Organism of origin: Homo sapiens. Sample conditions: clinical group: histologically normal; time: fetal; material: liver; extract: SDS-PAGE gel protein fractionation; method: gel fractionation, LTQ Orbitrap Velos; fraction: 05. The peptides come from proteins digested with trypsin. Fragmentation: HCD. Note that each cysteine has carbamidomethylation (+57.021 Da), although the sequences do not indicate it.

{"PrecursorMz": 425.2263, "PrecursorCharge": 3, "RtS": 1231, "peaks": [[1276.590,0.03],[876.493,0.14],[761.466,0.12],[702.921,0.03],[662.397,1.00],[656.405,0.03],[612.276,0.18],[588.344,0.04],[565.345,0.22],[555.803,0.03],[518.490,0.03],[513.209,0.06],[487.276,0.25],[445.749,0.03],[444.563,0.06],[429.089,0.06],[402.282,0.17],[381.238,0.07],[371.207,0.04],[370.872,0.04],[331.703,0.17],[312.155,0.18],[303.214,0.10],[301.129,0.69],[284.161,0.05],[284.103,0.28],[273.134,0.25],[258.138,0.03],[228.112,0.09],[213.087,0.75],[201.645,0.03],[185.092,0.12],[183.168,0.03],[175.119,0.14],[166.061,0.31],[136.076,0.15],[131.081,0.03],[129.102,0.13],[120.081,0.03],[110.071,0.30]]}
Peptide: YHPDVPYVKR [0.99]
Error: -3.5 ppm
Source protein: Band 3 anion transport protein (SLC4A1, P02730)
Organism: Homo sapiens
Interpreted peaks:
  110.071 Imm-H
  136.076 Imm-Y
  175.119 y1+
  185.092 internal PD-CO
  201.645 y3++
  213.087 internal PD
  273.134 a2+
  301.129 b2+
  303.214 y2+
  312.155 internal PDV
  331.703 y5++
  370.872 y9+++
  371.207 y9+++ isotope
  381.238 y6++
  402.282 y3+
  487.276 y8++
  513.209 b4+
  555.803 y9++
  565.345 y4+
  612.276 b5+
  662.397 y5+
  761.466 y6+
  876.493 y7+